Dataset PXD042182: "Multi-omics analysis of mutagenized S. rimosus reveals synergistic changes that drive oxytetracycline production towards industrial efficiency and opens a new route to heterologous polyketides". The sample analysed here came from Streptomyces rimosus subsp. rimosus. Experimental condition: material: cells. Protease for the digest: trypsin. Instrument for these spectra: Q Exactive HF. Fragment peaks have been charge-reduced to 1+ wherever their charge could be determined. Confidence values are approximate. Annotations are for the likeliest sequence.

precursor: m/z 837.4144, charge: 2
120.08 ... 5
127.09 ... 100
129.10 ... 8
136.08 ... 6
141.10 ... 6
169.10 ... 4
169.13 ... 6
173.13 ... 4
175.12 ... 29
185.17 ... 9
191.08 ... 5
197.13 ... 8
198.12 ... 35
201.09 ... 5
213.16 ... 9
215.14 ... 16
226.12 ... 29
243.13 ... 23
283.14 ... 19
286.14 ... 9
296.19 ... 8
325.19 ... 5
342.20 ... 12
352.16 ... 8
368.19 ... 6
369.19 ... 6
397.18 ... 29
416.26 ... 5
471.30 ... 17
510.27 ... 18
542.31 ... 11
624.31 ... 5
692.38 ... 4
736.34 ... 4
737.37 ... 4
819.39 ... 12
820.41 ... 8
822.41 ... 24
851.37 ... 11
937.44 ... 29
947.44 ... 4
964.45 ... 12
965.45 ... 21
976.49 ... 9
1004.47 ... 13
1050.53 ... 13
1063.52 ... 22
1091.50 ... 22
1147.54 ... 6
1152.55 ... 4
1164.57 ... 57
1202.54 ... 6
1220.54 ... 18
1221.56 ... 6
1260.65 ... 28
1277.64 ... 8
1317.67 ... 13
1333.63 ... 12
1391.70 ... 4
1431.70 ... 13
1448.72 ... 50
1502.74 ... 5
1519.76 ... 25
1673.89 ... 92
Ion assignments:
y1	175.12
y3	416.26
y6	822.41
y7	937.44
y8	1050.53
y9	1164.57
y10	1277.64
y11	1391.70
y12	1448.72
y13	1519.76
b2	226.12
b3	283.14
b4	397.18
b5	510.27
b6	624.31
y9-NH3	1147.54
y12-NH3	1431.70
y13-NH3	1502.74
a1	127.09
a2	198.12
a4	369.19
internal EI-CO	215.14
internal EI	243.13
imm Y	136.08
Peptide matches:
* (+57.02)-PAGNINIDYNEIQR 80%